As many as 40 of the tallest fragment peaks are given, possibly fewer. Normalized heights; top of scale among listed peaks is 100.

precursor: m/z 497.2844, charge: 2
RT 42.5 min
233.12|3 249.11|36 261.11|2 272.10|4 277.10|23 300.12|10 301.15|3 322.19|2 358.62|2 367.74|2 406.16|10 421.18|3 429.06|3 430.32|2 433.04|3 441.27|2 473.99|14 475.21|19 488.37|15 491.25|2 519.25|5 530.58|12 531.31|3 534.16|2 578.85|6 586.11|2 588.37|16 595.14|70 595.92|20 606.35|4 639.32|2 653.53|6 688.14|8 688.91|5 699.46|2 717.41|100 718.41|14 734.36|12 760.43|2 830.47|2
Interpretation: YIELGALSK - 99%
PTMs: none; Molecular formula: C46H76N10O14; Error: -0.0 ppm; Share of listed intensity explained: 54%; Backbone bonds with an ion: 5 of 8
Peak labels: 249.11 a2, 277.10 b2, 406.16 b3, 475.21 y5, 488.37 precursor-H2O++, 519.25 b4, 588.37 y6, 717.41 y7, 718.41 y7 iso1, 760.43 b7, 830.47 y8

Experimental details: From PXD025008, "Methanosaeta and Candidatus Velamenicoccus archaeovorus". The sample: run type: fraction series; organism: Methanosaeta and Candidatus Velamenicoccus archaeovorus (enrichment culture); material: cells; medium: methanogenic medium with limonene as carbon source; fraction: gel slice 10. The digesting enzyme was trypsin. Measured on LTQ Orbitrap Velos (CID). Fragment tolerance: 0.5 m/z.